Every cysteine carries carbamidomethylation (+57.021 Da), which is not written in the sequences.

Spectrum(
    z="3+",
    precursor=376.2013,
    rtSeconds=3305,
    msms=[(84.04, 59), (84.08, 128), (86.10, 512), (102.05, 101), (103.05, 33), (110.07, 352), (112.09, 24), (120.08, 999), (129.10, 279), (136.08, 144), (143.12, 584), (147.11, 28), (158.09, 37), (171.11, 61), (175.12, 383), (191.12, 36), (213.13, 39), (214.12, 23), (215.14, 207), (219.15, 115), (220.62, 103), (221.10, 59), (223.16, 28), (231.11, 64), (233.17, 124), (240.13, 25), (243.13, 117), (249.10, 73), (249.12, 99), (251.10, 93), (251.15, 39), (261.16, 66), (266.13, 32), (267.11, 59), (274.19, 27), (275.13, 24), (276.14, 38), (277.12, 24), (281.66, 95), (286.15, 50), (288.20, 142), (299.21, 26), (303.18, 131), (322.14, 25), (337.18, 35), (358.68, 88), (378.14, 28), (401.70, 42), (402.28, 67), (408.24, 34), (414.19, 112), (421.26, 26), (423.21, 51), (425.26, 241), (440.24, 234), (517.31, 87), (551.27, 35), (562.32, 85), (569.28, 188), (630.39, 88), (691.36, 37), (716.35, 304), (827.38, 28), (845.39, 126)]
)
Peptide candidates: {"TFISLENFR": "possible"}
Neutral mass: 1125.582 Da
Labelled peaks: {"84.04": "immonium E-H2O", "86.10": "immonium L/I", "102.05": "immonium E", "112.09": "immonium R-NH3", "120.08": "immonium F", "158.09": "y1-NH3+", "175.12": "y1+", "231.11": "b2-H2O+", "249.12": "b2+", "562.32": "b5+", "691.36": "b6+"}

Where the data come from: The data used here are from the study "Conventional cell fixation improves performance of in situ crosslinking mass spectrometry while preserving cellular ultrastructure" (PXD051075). Species listed for the study: Escherichia coli and Homo sapiens. Live, formaldehyde-fixed or fixed+permeabilized A549 cells labeled with 1 mM NHS ester for 30 min, Tris-quenched, formaldehyde reversed by boiling, SP3 cleanup, trypsin digest, C18 ZipTip; nanoLC C18 50 cm, Orbitrap Eclipse DDA stepped HCD. Recorded for this sample: strain: A549; material: cells; treatment: no fixation; dose: 1 mM labeling reagent; time: 30 min labeling; medium: Ham's F-12K with 10% FBS. The protease used was trypsin. Instrument = Orbitrap Eclipse; fragmentation = HCD.